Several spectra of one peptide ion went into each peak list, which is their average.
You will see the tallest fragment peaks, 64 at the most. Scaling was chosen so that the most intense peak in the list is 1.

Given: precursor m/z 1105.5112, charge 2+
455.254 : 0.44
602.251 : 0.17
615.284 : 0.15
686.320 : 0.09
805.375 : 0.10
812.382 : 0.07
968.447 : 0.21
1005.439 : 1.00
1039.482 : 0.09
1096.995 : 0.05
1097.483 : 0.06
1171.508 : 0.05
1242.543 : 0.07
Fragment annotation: 455.25 -> y5, 615.28 -> y6 +C[Carbamidomethyl], 686.32 -> y7 +A, 968.45 -> y10 +PNA, 1039.48 -> y11 +A, 1005.44 -> y20 2+, 602.25 -> b6, 812.38 -> b8 +PL, 1171.51 -> b11 +C[Carbamidomethyl]AQ, 1242.54 -> b12 +A
Hits:
- TVPC[Carbamidomethyl]GSPLC[Carbamidomethyl]AQAPNAAC[Carbamidomethyl]PPGGK, probability 90%
Theoretical neutral mass: 2209.0078 Da | Explained intensity: 92%

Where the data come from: The sample under study is from Zea mays. The data were collected using CID fragmentation.